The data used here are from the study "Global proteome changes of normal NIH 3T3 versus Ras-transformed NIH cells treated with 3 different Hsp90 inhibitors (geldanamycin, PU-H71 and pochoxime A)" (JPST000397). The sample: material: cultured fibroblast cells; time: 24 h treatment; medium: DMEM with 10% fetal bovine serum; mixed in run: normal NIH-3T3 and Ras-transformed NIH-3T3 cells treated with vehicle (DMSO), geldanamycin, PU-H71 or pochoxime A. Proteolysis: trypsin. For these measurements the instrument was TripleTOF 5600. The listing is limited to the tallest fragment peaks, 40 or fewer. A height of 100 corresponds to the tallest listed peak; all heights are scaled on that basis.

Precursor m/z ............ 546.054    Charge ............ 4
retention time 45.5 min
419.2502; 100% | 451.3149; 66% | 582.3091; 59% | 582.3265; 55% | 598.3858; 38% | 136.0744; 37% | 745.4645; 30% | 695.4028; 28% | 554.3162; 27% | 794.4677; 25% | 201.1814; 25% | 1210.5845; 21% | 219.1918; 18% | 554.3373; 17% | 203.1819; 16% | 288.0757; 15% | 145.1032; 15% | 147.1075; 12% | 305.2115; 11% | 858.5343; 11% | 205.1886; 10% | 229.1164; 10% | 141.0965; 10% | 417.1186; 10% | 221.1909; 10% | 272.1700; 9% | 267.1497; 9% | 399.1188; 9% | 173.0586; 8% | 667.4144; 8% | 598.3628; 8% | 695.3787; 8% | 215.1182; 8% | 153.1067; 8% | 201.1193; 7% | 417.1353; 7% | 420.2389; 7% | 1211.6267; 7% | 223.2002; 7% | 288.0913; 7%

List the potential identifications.
[+304.2054]-NYIVEDGDIIFFK[+304.2054]
Match probability: 99%

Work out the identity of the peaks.
136.0744 -> immonium Y; 229.1164 -> internal-VE; 305.2115 -> intact tag; 419.2502 -> b1; 451.3149 -> y1; 554.3162 -> a2; 582.3265 -> b2; 598.3858 -> y2; 667.4144 -> a3; 695.4028 -> b3; 745.4645 -> y3; 794.4677 -> b4; 858.5343 -> y4; 1210.5845 -> b8